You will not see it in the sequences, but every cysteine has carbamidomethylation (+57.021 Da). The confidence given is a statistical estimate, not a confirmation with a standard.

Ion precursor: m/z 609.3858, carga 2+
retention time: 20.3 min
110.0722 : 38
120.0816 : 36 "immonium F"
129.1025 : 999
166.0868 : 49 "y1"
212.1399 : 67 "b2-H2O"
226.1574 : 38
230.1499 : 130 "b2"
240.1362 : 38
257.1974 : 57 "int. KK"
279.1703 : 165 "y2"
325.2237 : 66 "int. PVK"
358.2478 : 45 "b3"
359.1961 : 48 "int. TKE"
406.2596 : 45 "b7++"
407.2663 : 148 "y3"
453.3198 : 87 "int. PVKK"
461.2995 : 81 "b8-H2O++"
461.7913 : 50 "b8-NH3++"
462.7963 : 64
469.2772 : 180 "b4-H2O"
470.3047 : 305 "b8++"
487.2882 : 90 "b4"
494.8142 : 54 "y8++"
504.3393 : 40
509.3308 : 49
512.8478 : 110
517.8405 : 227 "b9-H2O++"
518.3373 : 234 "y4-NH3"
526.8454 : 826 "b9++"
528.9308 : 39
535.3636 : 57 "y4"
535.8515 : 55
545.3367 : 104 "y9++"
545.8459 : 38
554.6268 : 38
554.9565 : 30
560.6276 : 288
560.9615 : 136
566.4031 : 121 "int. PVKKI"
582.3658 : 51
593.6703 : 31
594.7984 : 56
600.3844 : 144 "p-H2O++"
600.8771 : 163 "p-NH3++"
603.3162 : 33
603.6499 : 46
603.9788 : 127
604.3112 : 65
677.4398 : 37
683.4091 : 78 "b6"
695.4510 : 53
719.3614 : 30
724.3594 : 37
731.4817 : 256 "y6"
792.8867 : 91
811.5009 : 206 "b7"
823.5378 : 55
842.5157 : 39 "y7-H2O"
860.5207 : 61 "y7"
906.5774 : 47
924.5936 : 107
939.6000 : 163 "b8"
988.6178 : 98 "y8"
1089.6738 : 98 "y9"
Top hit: KTKEPVKKIF [almost certain, 99%]
Mods: none
Precursor error: +2.2 ppm
Bonds covered: 8 of 9
Source protein: Heterogeneous nuclear ribonucleoprotein D0 (HNRNPD, Q14103)
Position in protein: 176-185
Observed mass: 1216.757 Da
Order taken from the database: P5-V6

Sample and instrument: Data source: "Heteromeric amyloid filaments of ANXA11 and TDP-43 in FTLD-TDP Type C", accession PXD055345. Biological source: Homo sapiens. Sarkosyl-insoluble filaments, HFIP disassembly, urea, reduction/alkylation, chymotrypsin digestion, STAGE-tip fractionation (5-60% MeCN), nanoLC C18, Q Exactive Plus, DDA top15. The sample: material: prefrontal cortex, sarkosyl-insoluble filament extract; clinical group: FTLD-TDP type C; extract: sarkosyl-insoluble, chymotrypsin digest; fraction: 3. The digest was prepared with chymotrypsin. Tandem mass spectra were obtained on Q Exactive Plus by means of HCD fragmentation.